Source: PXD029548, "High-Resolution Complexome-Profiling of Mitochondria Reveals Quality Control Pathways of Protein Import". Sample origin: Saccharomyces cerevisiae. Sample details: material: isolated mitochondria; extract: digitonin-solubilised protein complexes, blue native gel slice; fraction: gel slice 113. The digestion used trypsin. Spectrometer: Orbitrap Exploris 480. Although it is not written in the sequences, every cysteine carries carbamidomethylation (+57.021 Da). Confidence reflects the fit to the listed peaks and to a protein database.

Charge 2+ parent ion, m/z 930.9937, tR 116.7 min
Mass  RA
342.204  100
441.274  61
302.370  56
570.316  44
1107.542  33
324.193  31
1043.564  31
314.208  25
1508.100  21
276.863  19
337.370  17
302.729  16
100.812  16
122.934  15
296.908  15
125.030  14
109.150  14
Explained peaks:
* 314.208 = a3
* 324.193 = b3-18
* 342.204 = b3
* 441.274 = b4
* 570.316 = b5
* 1107.542 = y9
Candidate peptides:
- (fo)-VTLVEALPNILNM(ox)FDK (low, 40%)